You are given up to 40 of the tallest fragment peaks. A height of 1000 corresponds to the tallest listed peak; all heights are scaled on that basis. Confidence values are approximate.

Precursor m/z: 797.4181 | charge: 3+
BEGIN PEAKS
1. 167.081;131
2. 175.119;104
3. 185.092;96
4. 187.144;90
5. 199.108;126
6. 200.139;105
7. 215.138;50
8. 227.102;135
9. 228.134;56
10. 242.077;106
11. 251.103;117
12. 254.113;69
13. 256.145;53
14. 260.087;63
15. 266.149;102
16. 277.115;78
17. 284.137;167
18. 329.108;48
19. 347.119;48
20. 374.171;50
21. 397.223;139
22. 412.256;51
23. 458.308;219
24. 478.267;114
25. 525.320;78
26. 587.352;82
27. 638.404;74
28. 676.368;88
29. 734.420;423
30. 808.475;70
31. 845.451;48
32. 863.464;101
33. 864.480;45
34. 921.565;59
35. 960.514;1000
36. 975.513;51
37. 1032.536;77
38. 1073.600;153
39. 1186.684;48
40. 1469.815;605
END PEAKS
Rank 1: GSDYSPSVKPWILPEFEALVR, firm
Mods: none
Monoisotopic mass: 2389.2318 Da
Mass error: +0.3 ppm
Intensity explained: 77%
Bonds covered: 10 of 20
Protein: NAD(P)-binding family protein (BG04_1271, A0A0B6ALC9)
Protein positions: 189-209
Taxon: Priestia megaterium
Neutral mass: 2389.232 Da
Order not fixed by the main ion series: G1-D3, Y4-K9, P10-W11, A18-V20
Peak annotations:
mz,ion
175.119,y1
458.308,y4
587.352,y5
734.420,y6
863.464,y7
960.514,y8
1073.600,y9
1186.684,y10
1469.815,y12
260.087,b3
845.451,y7-H2O
242.077,b3-H2O
167.081,internal SP-H2O
185.092,internal SP
199.108,internal PE-CO
227.102,internal PE
251.103,internal YS
256.145,internal PW-CO
284.137,internal PW
374.171,internal PEF
397.223,internal PWI
412.256,internal PSVK
525.320,internal KPWI

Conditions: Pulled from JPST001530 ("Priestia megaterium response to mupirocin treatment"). Origin (species): Priestia megaterium NBRC 15308 = ATCC 14581. The study examines the expression of two isoleucyl-tRNA synthetase genes (ileS1, constitutive; ileS2, stress-induced and conferring mupirocin resistance) in Priestia megaterium. Cells were grown under control conditions and with mupirocin, and their proteomes were analysed. Conditions of this sample: strain: NBRC 15308 (ATCC 14581). Digest: trypsin. For these measurements the instrument was Q Exactive.